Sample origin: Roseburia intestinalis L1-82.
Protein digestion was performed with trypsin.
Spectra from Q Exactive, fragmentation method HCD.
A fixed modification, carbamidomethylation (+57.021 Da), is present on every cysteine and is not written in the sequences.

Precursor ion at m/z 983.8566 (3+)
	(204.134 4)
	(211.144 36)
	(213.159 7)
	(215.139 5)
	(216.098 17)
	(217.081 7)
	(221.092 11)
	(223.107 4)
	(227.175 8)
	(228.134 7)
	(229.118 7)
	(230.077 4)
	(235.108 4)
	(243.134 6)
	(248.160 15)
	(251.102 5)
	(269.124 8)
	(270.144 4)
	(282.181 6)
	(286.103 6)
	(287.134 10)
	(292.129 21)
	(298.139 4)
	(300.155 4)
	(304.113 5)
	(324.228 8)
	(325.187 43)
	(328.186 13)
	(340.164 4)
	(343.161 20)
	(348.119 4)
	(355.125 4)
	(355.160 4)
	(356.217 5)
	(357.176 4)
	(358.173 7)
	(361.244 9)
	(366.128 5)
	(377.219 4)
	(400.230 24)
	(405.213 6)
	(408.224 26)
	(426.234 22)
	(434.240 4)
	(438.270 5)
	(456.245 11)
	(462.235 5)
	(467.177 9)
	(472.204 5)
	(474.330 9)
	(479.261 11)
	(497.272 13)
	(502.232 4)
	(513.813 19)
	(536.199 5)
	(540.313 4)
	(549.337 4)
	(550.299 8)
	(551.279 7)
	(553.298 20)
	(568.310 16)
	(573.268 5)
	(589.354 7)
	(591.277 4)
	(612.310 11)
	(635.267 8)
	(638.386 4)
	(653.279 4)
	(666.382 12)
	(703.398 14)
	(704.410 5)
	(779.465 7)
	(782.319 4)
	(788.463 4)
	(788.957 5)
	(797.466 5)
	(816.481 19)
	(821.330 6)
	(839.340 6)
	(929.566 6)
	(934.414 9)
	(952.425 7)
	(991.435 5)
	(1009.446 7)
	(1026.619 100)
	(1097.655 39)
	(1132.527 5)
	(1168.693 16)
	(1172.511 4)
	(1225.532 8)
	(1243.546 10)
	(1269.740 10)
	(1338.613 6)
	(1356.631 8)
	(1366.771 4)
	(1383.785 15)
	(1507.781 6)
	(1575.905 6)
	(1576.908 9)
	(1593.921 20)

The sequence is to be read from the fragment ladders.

A precursor at m/z 983.8566 with charge 3+ means a neutral mass of 2948.548 Da.

In the y series, reading runs from the C-terminus and begins at water plus a proton (19.018):
y2 248.160: +229.142 = possibly K + T (order not shown)
y3 361.244: +113.084 = L/I
y4 474.330: +113.086 = L/I
y5 589.354: +115.024 = D
y6 703.398: +114.044 = N
y7 816.481: +113.083 = L/I
y8 929.566: +113.085 = L/I
y9 1026.619: +97.053 = P
y10 1097.655: +71.036 = A
y11 1168.693: +71.038 = A
y12 1269.740: +101.047 = T
y13 1383.785: +114.045 = N
y15 1593.921: +210.136 = possibly L/I + P (order not shown)
The gap from the last y ion to the whole peptide (MH+) is 1355.63, which corresponds to residues left unassigned

b ladder, read from the N-terminal end, beginning with a proton (1.007):
b2 251.102: +250.095 = possibly S + Y (order not shown)
b3 366.128: +115.026 = D
b4 467.177: +101.049 = T
b6 653.279: +186.102 = possibly S + V (order not shown)
b7 782.319: +129.040 = E
b8 839.340: +57.021 = G
b9 952.425: +113.085 = L/I
b10 1009.446: +57.021 = G
b11 1172.511: +163.065 = Y
b12 1243.546: +71.035 = A
b13 1356.631: +113.085 = L/I

So far the sequence reads [250.095 Da]DT[186.102 Da]EGLGYAL[210.136 Da]NTAAPLLNDLL[229.142 Da], with masses in place of the unread parts. I and L are not distinguished.

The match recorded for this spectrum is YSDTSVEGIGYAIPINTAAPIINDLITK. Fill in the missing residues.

250.095 = YS (calculated 250.095)
186.102 = SV (calculated 186.100)
210.136 = PI (calculated 210.137)
229.142 = TK (calculated 229.143)
Whole peptide: calculated 2948.538 Da, measured 2948.548.

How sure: 0.99
Explained peaks: {"y2": 248.16, "y3": 361.24, "y4": 474.33, "y5": 589.35, "y6": 703.40, "y7": 816.48, "y8": 929.57, "y9": 1026.62, "y9++": 513.81, "y10": 1097.66, "y10++": 549.34, "y11": 1168.69, "y12": 1269.74, "y13": 1383.79, "y15": 1593.92, "y15++": 797.47, "b2": 251.10, "b3": 366.13, "b4": 467.18, "b6": 653.28, "b7": 782.32, "b8": 839.34, "b9": 952.43, "b10": 1009.45, "b11": 1172.51, "b12": 1243.55, "b13": 1356.63, "y7-NH3++": 400.23, "y15-H2O": 1575.91, "y15-H2O++": 788.46, "y15-NH3++": 788.96, "b3-H2O": 348.12, "b5-H2O": 536.20, "b6-H2O": 635.27, "b8-H2O": 821.33, "b9-H2O": 934.41, "b10-H2O": 991.44, "b12-H2O": 1225.53, "b13-H2O": 1338.61, "a2": 223.11, "IP internal": 211.14, "IT internal": 215.14, "NT internal": 216.10, "DT internal": 217.08, "GY internal": 221.09, "II internal": 227.18, "IN internal": 228.13, "VE internal": 229.12, "ND internal": 230.08, "YA internal": 235.11, "NTA-H2O internal": 269.12, "AIP internal": 282.18, "SDT-H2O internal": 286.10, "NTA internal": 287.13, "GYA internal": 292.13, "EGI internal": 300.16, "SDT internal": 304.11, "IPI internal": 324.23, "PIN internal": 325.19, "IND internal": 343.16, "EGIG internal": 357.18, "NTAA internal": 358.17, "IGYA internal": 405.21, "PINT internal": 426.23, "IPIN internal": 438.27, "IIND internal": 456.25, "PINTA internal": 497.27, "PIIND internal": 553.30, "PINTAA internal": 568.31, "PIINDL internal": 666.38, "y15-H2O iso1": 1576.91}